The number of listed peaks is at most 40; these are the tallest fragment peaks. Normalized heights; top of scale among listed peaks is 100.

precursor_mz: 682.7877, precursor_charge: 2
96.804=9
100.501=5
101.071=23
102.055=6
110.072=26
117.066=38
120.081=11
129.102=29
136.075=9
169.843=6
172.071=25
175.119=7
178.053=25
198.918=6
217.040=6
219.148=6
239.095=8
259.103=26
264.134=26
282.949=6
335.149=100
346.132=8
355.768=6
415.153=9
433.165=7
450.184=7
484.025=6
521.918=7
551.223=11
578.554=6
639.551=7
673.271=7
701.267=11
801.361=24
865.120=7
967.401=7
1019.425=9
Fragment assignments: 110.072 (imm(H)); 117.066 (a1); 175.119 (y1); 259.103 (b2); 335.149 (y2); 346.132 (b3); 415.153 (b4-H2O); 433.165 (b4); 450.184 (y3); 551.223 (y4); 673.271 (a6); 701.267 (b6); 801.361 (y6); 1019.425 (y8)
Best match: [+57.0215]-SNSSMHITDC[+57.0215]R [likely]
Neutral mass: 1363.561 Da

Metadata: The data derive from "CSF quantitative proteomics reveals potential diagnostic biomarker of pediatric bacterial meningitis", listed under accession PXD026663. Organism: Homo sapiens. Protein digestion was performed with trypsin. Instrument for these spectra: Q Exactive. Fragments with a clear isotope pattern were recalculated as singly charged ions.